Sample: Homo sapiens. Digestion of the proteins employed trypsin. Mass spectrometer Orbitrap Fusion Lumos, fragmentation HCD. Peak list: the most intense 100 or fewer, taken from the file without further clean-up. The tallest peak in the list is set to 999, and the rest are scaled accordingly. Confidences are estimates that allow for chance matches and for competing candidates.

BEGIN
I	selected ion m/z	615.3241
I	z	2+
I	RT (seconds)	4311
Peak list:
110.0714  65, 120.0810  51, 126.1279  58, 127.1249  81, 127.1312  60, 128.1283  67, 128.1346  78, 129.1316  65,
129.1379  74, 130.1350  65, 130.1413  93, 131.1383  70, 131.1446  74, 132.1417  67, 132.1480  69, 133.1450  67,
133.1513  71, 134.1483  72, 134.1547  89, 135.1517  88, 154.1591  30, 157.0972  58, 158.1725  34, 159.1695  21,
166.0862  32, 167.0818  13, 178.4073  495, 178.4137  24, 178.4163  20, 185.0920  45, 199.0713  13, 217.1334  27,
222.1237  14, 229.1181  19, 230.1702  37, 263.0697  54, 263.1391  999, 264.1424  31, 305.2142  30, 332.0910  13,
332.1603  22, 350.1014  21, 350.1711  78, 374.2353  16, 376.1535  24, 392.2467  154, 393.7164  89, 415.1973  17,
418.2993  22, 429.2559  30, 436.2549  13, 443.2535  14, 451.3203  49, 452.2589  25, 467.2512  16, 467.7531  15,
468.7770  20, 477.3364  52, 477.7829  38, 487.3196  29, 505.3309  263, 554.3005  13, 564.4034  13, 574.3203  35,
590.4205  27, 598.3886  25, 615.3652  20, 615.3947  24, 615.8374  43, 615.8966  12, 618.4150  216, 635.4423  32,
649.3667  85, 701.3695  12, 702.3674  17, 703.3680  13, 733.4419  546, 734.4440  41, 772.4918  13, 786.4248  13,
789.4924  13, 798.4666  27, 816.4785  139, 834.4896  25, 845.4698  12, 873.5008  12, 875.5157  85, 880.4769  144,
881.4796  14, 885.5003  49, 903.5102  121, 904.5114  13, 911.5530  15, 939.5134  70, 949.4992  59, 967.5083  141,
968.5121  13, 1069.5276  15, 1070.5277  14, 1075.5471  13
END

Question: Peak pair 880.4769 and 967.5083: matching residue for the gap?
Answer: The interval measures 87.0314 and matches serine (S), residue mass 87.0320.

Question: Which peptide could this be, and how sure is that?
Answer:
  (+304.21)-SILDM(+15.99)SPF: 99%

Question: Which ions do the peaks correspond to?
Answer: 263.1391 = y2+; 733.4419 = b4+; 505.3309 = b2+; 618.4150 = b3+; 392.2467 = b1+; 880.4769 = b5+; 967.5083 = b6+; 816.4785 = b5-CH4SO+; 903.5102 = b6-CH4SO+; 130.1413 = reporter ion; 134.1547 = reporter ion; 135.1517 = reporter ion; 127.1249 = reporter ion; 350.1711 = y3+; 128.1346 = reporter ion; 131.1446 = reporter ion; 129.1379 = reporter ion; 134.1483 = reporter ion; 133.1513 = reporter ion; 131.1383 = reporter ion; 939.5134 = a6+; 132.1480 = reporter ion; 128.1283 = reporter ion; 133.1450 = reporter ion; 132.1417 = reporter ion; 130.1350 = reporter ion; 129.1316 = reporter ion; 127.1312 = reporter ion; 949.4992 = b6-H2O+; 157.0972 = SP-CO internal; 126.1279 = reporter ion; 263.0697 = DM(+15.99) internal; 477.3364 = a2+; 120.0810 = imm F; 185.0920 = SP internal; 734.4440 = b4+ 13C; 166.0862 = y1+; 264.1424 = y2+ 13C; 305.2142 = intact tag; 487.3196 = b2-H2O+; 590.4205 = a3+; 376.1535 = LDM(+15.99) internal; 332.1603 = y3-H2O+; 350.1014 = DM(+15.99)S internal; 229.1181 = LD internal; 881.4796 = b5+ 13C; 904.5114 = b6-CH4SO+ 13C; 167.0818 = SP-H2O internal; 332.0910 = DM(+15.99)S-H2O internal; 968.5121 = b6+ 13C

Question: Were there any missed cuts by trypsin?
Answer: Missed sites: 0.

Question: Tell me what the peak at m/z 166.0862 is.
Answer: At m/z 166.0862 the ion is y1+, which denotes the last residue (F), charge 1+.

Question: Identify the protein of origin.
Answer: H(+)/Cl(-) exchange transporter 3 (CLCN3, P51790), residues 753 to 760.

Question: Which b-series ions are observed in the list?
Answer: b1, b2, b3, b4, b5 and b6.